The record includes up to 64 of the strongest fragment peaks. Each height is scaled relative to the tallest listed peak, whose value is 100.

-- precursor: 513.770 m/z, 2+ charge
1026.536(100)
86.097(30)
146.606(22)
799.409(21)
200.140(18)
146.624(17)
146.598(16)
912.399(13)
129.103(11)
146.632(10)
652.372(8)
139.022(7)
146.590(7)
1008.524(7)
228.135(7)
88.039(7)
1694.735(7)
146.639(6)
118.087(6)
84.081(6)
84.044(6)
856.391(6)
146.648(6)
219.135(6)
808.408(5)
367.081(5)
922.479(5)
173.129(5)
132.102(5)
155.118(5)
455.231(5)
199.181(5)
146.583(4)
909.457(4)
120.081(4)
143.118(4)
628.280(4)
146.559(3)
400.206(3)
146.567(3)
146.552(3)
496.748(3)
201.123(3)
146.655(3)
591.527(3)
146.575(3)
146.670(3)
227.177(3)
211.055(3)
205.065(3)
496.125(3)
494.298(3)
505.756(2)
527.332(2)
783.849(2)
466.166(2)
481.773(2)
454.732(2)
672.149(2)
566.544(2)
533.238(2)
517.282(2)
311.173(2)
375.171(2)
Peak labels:
118.087: y(1) +V
219.135: y(2) +T
494.298: y(4) +KF
652.372: y(6) +GT
799.409: y(7) +M[+15.9949]
400.206: y(7)^2
228.135: b(2) +NL
375.171: b(3) +M[+15.9949]
533.238: b(5) +GT
808.408: b(7) +KF
909.457: b(8) +T
455.231: b(8)^2
201.123: y(2)-H2O
311.173: b(3)-CH4SO
200.140: a(2)
481.773: parent-CH4SO^2
1026.536: parent
84.081: immonium K-NH3
86.097: immonium L/I
120.081: immonium F
Suggested sequence: NLM[+15.9949]GTKFTV 0.99
Bonds covered: 5 of 8; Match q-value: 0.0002; Measured neutral mass: 1025.525 Da

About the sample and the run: This sample is of Homo sapiens origin. Sample conditions: run type: fraction series; strain: SK-N-MC expressing HLA-A*02:01; material: cells; health: Ewing sarcoma; treatment: untreated; extract: HLA class I peptides (bb7.2 immunoprecipitation); fraction: 4. Digestion: none; peptides measured without protease treatment. Instrument = Orbitrap Fusion.